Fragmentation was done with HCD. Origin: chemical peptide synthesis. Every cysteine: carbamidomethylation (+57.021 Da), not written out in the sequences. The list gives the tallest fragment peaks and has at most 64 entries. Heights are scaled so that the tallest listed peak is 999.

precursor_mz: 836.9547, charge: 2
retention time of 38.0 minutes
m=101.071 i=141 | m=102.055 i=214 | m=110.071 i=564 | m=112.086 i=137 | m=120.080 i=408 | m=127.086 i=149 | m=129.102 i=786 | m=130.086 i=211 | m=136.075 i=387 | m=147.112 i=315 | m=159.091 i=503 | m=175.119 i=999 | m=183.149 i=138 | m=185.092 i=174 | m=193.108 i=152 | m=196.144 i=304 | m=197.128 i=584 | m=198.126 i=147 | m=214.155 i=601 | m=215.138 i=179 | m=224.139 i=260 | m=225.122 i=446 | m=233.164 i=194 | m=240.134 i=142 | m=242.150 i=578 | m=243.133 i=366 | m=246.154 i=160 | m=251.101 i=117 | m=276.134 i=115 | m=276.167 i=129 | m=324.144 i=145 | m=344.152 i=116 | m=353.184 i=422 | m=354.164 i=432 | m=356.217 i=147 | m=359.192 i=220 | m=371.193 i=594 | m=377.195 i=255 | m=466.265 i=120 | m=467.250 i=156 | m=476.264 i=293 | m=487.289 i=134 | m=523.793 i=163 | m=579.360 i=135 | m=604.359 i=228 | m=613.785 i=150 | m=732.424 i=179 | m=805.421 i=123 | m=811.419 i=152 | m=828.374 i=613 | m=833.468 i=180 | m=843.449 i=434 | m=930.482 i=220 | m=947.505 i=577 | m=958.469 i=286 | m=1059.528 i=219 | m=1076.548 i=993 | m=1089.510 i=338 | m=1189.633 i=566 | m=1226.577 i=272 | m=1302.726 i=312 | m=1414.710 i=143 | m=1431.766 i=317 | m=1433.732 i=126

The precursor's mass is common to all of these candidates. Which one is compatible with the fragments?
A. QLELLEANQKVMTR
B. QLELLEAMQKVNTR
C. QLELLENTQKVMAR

C; QLELLENTQKVMAR. b and y ions with a match: 9 for A, 9 for B and 14 for C.

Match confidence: 0.99
Annotated peaks: a1 = 101.071; Imm-E = 102.055; Imm-R-NH3 = 112.086; y1 = 175.119; a2 = 214.155; int LE-CO = 215.138; b2-H2O = 224.139; b2-NH3 = 225.122; b2 = 242.150; int LE = 243.133; y2 = 246.154; b3-H2O = 353.184; b3-NH3 = 354.164; int LEL = 356.217; b3 = 371.193; y3 = 377.195; b4-H2O = 466.265; b4-NH3 = 467.250; y4 = 476.264; b5-H2O = 579.360; y5 = 604.359; y6 = 732.424; y7 = 833.468; y8-NH3 = 930.482; y8 = 947.505; y9-NH3 = 1059.528; y9 = 1076.548; y10 = 1189.633; y11 = 1302.726; y12 = 1431.766